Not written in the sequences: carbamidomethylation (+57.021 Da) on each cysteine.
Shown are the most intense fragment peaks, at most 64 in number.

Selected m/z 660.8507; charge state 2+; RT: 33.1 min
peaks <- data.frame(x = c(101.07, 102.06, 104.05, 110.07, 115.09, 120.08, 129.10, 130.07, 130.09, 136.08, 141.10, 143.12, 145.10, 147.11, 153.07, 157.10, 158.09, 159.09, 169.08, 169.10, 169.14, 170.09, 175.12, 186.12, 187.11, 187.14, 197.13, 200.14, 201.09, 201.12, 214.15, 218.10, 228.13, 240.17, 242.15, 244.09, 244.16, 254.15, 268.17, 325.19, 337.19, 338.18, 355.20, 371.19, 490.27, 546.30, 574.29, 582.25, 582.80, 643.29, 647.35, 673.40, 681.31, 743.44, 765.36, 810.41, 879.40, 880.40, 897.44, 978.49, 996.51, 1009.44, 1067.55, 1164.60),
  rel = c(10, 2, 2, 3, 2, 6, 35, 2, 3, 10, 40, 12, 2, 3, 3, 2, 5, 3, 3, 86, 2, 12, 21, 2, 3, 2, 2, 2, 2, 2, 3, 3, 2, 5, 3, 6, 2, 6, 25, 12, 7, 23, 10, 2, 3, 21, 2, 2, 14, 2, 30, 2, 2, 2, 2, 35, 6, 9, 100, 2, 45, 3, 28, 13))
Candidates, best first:
1. GVPAVSYTGSQVR, very high
Mods: none
Precursor mass error: +2.6 ppm
Explained intensity: 78%
Backbone bonds with an ion: 8 of 12
Neutral mass: 1319.687 Da
Residues whose order the peaks leave open: G1-V2, G9-V12
Interpreted peaks:
y8 897.44
int(PA) 169.10
y9 996.51
int(PA-CO) 141.10
a2 129.10
y7 810.41
y6 647.35
y10 1067.55
int(VPA) 268.17
y1 175.12
y5 546.30
y11^2 582.80
y11 1164.60
b4 325.19
immonium Y 136.08
immonium Q 101.07
int(PAVS) 355.20
b3 254.15
y1-NH3 158.09
int(VS) 187.11
int(VP) 197.13
y11-NH3^2 574.29
b2 157.10
int(QV) 228.13
y9-H2O 978.49
int(VP-CO) 169.14
int(QV-CO) 200.14

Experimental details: The sample was digested using trypsin. Measured on Q Exactive (HCD).